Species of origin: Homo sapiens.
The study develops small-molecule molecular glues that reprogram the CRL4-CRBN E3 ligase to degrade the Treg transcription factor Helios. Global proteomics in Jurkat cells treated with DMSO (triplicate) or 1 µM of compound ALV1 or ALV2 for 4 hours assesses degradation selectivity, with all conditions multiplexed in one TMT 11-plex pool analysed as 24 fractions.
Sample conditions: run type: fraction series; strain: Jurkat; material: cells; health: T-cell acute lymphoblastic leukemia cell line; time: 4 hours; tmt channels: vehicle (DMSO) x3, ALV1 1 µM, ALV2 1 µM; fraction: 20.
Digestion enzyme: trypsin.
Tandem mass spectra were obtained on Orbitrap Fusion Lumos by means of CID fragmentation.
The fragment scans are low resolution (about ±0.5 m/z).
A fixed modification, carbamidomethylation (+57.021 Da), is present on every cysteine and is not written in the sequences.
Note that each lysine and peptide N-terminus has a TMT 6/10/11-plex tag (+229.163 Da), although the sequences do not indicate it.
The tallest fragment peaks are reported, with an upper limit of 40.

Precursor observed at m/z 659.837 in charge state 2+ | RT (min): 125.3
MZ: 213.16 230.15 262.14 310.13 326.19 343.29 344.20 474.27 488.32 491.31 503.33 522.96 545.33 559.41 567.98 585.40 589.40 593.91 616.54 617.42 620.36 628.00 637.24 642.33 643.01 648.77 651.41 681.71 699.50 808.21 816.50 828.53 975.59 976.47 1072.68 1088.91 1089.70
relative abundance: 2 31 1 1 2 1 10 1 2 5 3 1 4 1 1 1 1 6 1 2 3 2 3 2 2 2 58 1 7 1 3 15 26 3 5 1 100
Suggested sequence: ICPVEFNPN
Estimated probability: 0.99
Calculated mass: 1317.6590 Da; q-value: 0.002; Protein match: Multifunctional methyltransferase subunit TRM112-like protein (TRMT112, Q9UI30); Location: 32-40; Protein's organism: Homo sapiens; Cleavage: one end was not made by the enzyme; Stretches of unproven order: P3-V4, P8-N9
Fragment ions:
| m/z | ion |
|---|---|
| 213.16 | y(2)-NH3+ |
| 230.15 | y(2)+ |
| 343.29 | b(1)+ |
| 344.20 | y(3)+ |
| 491.31 | y(4)+ |
| 503.33 | b(2)+ |
| 620.36 | y(5)+ |
| 699.50 | b(4)+ |
| 816.50 | y(7)+ |
| 828.53 | b(5)+ |
| 975.59 | b(6)+ |
| 1072.68 | b(7)-NH3+ |
| 1089.70 | b(7)+ |